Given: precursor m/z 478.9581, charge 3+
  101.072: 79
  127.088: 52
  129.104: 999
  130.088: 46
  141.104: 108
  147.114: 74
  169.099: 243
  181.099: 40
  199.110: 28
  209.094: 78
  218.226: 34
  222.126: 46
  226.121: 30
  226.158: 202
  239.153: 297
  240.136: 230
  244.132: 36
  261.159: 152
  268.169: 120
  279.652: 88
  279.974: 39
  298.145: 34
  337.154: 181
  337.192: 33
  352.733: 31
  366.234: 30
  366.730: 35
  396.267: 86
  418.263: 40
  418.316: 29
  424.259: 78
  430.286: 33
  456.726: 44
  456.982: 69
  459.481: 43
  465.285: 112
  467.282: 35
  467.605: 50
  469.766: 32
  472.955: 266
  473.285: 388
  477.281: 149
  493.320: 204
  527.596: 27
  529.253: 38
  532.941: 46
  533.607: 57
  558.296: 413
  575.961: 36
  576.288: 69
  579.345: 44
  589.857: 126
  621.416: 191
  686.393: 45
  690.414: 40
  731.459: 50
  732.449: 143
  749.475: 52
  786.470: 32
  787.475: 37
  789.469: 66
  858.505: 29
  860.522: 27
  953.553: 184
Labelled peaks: 101.072 a1+, 129.104 y1-H2O+, 130.088 y1-NH3+, 147.114 y1+, 169.099 b3-NH3++, 226.158 internal KP, 239.153 b2-H2O+, 240.136 b2-NH3+, 244.132 y2-NH3+, 261.159 y2+, 268.169 internal PAV, 279.652 y5++, 298.145 internal PAE, 337.192 b3-NH3+, 366.234 b7-H2O++, 366.730 b7-NH3++, 396.267 internal KPAV, 430.286 b8-H2O++, 465.285 b4-NH3+, 472.955 prec-H2O+++, 473.285 prec-NH3+++, 477.281 y9++, 493.320 internal PKPAV, 558.296 y5+, 579.345 b11-NH3++, 589.857 y11++, 621.416 internal PKPAVK, 686.393 y6+, 731.459 b7-H2O+, 732.449 b7-NH3+, 749.475 b7+, 953.553 y9+
Suggested sequence: QKPKPAVKPAENK (prob. 99%)
Modified residues: none
Calculated mass: 1433.8354 Da
Explained intensity: 76%
Backbone bonds with an ion: 6 of 12
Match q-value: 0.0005
From protein: Translation initiation factor IF-2 (infB, A0AB35FX10)
Measured neutral mass: 1433.852 Da
Peptide ends: one end was not made by the enzyme

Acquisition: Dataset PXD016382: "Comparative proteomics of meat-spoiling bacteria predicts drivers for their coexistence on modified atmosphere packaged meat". Sample conditions: material: bacterial cells; medium: meat simulation medium; time: exponential growth phase. The enzyme used for digestion was trypsin. How were the spectra acquired? On Q Exactive HF-X, using HCD.